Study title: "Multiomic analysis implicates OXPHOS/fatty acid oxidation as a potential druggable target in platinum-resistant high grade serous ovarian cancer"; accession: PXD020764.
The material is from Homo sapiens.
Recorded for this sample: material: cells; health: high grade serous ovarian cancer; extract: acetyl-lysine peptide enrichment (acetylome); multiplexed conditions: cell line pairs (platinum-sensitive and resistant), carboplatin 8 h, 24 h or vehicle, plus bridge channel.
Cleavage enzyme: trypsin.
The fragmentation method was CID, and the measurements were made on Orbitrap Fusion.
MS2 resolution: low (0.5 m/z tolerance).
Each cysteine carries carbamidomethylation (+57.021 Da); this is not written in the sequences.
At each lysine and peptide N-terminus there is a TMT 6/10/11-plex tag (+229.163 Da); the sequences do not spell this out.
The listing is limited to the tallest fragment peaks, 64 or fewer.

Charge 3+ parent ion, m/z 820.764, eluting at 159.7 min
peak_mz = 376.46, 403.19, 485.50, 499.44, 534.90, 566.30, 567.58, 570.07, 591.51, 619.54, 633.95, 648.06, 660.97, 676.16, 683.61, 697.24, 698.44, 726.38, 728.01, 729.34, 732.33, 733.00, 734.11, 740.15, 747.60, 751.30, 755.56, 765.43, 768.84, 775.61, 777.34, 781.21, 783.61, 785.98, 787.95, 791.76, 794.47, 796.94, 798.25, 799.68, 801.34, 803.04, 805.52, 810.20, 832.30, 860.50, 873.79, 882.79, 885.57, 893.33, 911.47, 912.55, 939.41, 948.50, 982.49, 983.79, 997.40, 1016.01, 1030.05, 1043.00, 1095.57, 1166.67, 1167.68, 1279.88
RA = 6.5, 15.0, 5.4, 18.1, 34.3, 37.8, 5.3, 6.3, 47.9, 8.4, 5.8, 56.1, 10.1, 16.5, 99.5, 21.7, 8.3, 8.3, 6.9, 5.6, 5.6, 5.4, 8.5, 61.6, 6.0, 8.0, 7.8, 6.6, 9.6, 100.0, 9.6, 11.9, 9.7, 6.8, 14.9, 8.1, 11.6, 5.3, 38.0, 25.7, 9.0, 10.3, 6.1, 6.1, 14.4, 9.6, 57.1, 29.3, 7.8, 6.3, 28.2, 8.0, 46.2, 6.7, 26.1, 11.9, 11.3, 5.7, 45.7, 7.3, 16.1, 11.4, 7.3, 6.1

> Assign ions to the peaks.
| m/z | ion |
|---|---|
| 403.19 | y3 |
| 566.30 | y4 |
| 697.24 | y5 |
| 798.25 | y6 |
| 911.47 | y7 |
| 982.49 | y8 |
| 1095.57 | y9 |
| 1166.67 | y10 |
| 732.33 | y13^2 |
| 801.34 | y14^2 |
| 729.34 | b4 |
| 860.50 | b5 |
| 997.40 | b6 |
| 499.44 | b6^2 |
| 534.90 | b7^2 |
| 591.51 | b8^2 |
| 648.06 | b9^2 |
| 683.61 | b10^2 |
| 740.15 | b11^2 |
| 775.61 | b12^2 |
| 832.30 | b13^2 |
| 882.79 | b14^2 |
| 948.50 | b15^2 |
| 1043.00 | y18-H2O^2 |
| 698.44 | y5 M+1 |
| 912.55 | y7 M+1 |
| 1167.68 | y10 M+1 |

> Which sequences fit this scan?
QNEQMHALLAIALTMYPMR
Confidence: 99%

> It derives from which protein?
Eukaryotic translation initiation factor 3 subunit L (EIF3L, Q9Y262), residues 363 to 381.

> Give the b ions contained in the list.
b4, b5, b6, b7, b8, b9, b10, b11, b12, b13, b14 and b15.

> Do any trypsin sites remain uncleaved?
It has none.